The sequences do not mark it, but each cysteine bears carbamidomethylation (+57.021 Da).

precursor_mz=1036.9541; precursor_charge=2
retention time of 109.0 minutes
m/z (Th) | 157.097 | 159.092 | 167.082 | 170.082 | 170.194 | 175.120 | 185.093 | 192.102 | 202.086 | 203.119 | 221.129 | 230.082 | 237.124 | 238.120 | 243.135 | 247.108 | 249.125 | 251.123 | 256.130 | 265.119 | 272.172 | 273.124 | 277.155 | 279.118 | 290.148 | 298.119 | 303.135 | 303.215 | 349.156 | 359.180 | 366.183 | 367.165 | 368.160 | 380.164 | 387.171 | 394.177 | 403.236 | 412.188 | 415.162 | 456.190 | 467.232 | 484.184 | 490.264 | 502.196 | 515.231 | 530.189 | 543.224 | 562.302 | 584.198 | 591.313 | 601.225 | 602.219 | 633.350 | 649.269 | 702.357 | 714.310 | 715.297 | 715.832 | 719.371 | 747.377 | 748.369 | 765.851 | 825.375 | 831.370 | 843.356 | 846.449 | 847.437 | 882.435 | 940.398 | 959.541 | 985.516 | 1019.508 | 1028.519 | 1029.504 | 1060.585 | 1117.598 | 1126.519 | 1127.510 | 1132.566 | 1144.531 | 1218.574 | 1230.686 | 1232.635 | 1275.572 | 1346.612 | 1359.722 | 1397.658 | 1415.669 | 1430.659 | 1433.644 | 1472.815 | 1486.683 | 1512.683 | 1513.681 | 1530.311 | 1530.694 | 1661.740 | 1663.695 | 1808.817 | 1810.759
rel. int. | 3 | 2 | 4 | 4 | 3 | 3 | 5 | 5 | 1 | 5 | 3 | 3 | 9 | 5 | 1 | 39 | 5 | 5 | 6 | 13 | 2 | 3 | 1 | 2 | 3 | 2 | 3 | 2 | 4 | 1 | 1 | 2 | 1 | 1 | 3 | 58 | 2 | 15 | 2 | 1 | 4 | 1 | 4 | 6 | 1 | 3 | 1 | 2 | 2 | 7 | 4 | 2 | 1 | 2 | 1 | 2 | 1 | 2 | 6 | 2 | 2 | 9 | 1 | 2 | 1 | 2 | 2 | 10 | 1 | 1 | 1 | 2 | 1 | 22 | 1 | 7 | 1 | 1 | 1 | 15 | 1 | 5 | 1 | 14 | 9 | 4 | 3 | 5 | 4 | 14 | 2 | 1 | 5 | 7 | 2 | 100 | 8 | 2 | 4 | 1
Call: YTFMPSAMDFYQTSLRD
Chance of being right: 0.99
Lower-ranked matches: none
Mass error: -4.0 ppm
Termini: one end was not made by the enzyme
Order not shown by the fragments: Y1-T2, R16-D17
Fragment matches:
mz,ion
157.10,internal PS-28
167.08,internal PS-18
185.09,internal PS
221.13,internal TF-28
237.12,a2
238.12,internal PSA-18
247.11,b2-18
249.13,internal TF
251.12,internal FM-28
256.13,internal PSA
265.12,b2
273.12,y2-17
279.12,internal FM
290.15,y2
380.16,internal TFM
387.17,internal MPSA
394.18,b3-18
403.24,y3
412.19,b3
490.26,y4
502.20,internal PSAMD
515.23,a4
543.22,b4
591.31,y5
649.27,internal PSAMDF
719.37,y6
765.85,y13^2
831.37,y14^2
882.44,y7
1029.50,y8
1126.52,y9-18
1127.51,y9-17
1144.53,y9
1275.57,y10
1346.61,y11
1433.64,y12
1512.68,y13-18
1513.68,y13-17
1530.69,y13
1661.74,y14
1808.82,y15

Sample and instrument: Organism of origin: Bombyx mori. The sample: material: whole animal; time: pupa, day 3 post-pupation; stage: pupa. The protein sample was treated with trypsin for digestion. Instrument and fragmentation method: Orbitrap Exploris 480, HCD.